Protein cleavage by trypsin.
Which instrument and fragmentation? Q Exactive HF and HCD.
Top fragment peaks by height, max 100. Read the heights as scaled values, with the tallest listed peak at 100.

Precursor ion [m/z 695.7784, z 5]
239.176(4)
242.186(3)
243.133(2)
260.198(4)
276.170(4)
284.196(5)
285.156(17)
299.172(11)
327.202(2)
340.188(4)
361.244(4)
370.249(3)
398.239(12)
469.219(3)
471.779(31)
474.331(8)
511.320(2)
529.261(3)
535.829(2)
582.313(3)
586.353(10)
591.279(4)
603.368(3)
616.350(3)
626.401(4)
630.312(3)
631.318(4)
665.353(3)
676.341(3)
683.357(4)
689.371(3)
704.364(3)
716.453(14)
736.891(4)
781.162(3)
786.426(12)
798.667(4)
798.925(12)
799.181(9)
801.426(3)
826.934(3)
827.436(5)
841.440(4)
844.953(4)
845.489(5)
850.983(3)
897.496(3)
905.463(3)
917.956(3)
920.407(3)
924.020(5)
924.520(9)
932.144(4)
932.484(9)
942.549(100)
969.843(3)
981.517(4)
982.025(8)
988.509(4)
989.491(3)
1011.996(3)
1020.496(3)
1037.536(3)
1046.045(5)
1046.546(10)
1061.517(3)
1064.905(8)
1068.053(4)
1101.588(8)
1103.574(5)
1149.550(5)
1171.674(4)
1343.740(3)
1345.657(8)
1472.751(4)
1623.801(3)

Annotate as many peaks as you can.
942.55: y8; 471.78: y8 2+; 285.16: int(ANV); 716.45: y6; 398.24: int(IANV); 786.43: y14 2+; 299.17: int(IAN); 586.35: y10 2+; 1046.55: y18 2+ isotope; 924.52: y16 2+ isotope; 932.48: y24 3+ isotope; 982.03: y17 2+ isotope; 474.33: y4; 1046.05: y18 2+; 845.49: y7; 284.20: b3; 924.02: y16 2+; 340.19: int(PEL); 981.52: y17 2+; 736.89: y13 2+; 683.36: int(PELELT); 361.24: y3; 260.20: y2; 1171.67: y10; 276.17: int(FK); 932.14: y24 3+; 582.31: int(PELEL); 242.19: y2-H2O; 616.35: y16 3+; 1037.54: y18-NH3 2+; 969.84: y25 3+; 1343.74: y12; 603.37: y5; 535.83: y9 2+; 243.13: int(IE); 327.20: int(NVL)

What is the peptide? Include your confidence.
{"VAIANVLKEEGFIEDFKVEGDTKPELELTLK": "99%"}

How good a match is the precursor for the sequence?
Expected m/z 695.7782; deviation +0.3 ppm.

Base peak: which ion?
You are looking at y8 at m/z 942.549, which corresponds to the last 8 residues (PELELTLK), charge 1+.